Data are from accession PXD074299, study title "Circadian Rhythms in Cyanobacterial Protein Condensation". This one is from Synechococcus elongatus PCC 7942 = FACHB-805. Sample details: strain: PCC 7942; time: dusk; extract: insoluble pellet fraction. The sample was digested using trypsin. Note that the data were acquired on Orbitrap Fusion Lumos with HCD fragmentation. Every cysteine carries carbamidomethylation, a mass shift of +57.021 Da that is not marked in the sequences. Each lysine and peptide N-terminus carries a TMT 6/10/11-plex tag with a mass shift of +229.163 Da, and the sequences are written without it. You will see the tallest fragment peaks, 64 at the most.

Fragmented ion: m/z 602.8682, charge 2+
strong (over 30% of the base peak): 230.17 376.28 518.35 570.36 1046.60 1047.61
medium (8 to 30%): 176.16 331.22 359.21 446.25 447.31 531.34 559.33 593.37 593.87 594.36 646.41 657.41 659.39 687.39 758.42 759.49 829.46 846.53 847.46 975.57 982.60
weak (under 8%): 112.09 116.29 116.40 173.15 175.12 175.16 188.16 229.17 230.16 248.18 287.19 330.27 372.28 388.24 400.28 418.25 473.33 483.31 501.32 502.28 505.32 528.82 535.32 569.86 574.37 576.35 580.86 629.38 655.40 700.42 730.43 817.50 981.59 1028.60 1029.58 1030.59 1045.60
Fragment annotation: [(376.28, "y1 +K"), (447.31, "y2 +A"), (518.35, "y3 +A"), (646.41, "y4 +Q"), (759.49, "y5 +L"), (846.53, "y6 +S"), (359.21, "b1 +E"), (446.25, "b2 +S"), (559.33, "b3 +L"), (687.39, "b4 +Q"), (758.42, "b5 +A"), (829.46, "b6 +A"), (501.32, "y3-NH3"), (629.38, "y4-NH3"), (331.22, "a1"), (418.25, "a2"), (531.34, "a3"), (659.39, "a4"), (730.43, "a5"), (593.87, "prec-H2O^2"), (594.36, "prec-NH3^2"), (230.17, "whole tag")]
Likeliest peptide: ESLQAAK
Probability: 99%
Modified residues: only the fixed ones
Chemical formula: C47[13C]8H95N11[15N]2O16
Calculated monoisotopic mass: 1203.7229 Da
Mass error: -0.9 ppm
Matched intensity: 53%
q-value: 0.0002
Protein: NAD(P)H-quinone oxidoreductase subunit I (ndhI, Q31NJ5)
Residues: 14-20
Order not shown by the fragments: none